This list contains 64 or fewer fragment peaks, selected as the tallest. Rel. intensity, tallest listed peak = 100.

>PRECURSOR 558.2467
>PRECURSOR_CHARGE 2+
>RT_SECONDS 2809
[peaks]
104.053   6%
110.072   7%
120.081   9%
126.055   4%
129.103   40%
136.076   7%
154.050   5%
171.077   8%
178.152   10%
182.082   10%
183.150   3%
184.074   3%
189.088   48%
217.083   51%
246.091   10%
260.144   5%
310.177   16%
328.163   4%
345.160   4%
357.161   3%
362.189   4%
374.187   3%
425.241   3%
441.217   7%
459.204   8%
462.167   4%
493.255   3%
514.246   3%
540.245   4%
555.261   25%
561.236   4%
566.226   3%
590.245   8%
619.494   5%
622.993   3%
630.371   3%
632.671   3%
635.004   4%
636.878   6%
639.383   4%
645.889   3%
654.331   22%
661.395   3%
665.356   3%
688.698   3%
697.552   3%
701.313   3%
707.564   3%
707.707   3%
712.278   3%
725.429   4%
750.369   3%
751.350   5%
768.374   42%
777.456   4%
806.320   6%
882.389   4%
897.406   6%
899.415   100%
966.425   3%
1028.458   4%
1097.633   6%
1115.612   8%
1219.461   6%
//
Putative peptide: SEMNVNMKY
Chance of being right: 99%
Lower-ranked matches: none
Modified residues: none; Chemical formula: C46H74N12O16S2; Monoisotopic mass: 1114.4787 Da; Precursor error: +0.1 ppm; Cleavages seen: 8 of 8; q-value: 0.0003; Protein match: Hepatocyte growth factor receptor (MET, P08581); Position in protein: 33-41; Precursor neutral mass: 1114.479 Da; Order taken from the database: none
Peak assignments: 104.053 (immonium M); 136.076 (immonium Y); 182.082 (y1); 189.088 (a2); 217.083 (b2); 246.091 (MN internal); 260.144 (MK internal); 310.177 (y2); 328.163 (NVN internal); 345.160 (MNV internal); 374.187 (NMK internal); 441.217 (y3); 459.204 (MNVN internal); 462.167 (b4); 555.261 (y4); 561.236 (b5); 654.331 (y5); 751.350 (y6-NH3); 768.374 (y6); 806.320 (b7); 882.389 (y7-NH3); 899.415 (y7); 1028.458 (y8)

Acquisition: Species of origin: Homo sapiens. Sample details: strain: HCT116; material: colon cancer cells. The peptides under study were measured in the absence of a protease digestion step. Spectra from Orbitrap Fusion Lumos.